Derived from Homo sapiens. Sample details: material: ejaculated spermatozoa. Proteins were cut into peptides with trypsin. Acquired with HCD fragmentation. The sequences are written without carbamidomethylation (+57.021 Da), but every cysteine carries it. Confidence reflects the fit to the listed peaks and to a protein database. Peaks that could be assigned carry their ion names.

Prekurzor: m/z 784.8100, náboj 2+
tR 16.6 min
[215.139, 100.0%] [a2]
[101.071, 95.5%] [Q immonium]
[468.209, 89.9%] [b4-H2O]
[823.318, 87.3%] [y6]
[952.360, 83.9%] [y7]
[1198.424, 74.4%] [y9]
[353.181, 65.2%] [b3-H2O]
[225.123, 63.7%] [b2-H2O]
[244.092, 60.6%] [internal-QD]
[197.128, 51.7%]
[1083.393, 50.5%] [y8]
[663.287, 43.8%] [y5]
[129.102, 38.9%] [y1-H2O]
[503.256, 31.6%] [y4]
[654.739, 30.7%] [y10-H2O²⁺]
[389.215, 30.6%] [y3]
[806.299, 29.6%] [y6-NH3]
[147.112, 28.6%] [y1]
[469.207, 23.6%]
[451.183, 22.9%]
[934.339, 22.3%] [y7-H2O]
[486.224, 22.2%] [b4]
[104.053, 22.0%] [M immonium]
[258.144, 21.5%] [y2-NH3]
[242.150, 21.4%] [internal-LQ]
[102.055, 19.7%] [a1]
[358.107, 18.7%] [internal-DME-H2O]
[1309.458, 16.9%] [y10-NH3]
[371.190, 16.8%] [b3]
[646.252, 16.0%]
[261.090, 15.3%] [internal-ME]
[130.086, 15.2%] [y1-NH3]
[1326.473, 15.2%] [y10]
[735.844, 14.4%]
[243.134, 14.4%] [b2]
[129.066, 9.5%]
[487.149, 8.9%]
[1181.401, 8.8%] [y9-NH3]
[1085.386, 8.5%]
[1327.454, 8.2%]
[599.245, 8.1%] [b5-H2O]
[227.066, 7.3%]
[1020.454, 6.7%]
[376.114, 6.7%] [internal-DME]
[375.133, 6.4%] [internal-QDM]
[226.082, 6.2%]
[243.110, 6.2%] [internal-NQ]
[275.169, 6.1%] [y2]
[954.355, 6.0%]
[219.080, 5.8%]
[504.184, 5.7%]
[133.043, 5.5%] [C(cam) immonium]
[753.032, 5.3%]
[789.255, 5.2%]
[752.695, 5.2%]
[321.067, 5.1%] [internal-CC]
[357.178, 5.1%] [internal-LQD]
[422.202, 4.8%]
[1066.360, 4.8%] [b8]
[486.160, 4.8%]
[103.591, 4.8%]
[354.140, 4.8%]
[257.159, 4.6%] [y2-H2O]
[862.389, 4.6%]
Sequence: ELQDMECCNNQK
P(correct): 99%
Modified residues: only the fixed ones
Elemental formula: C59H97N19O25S3
Precursor error: -0.7 ppm
Intensity explained: 85%
Cleavages seen: 10 of 11
Neutral mass: 1567.605 Da
Residues whose order the peaks leave open: E1-L2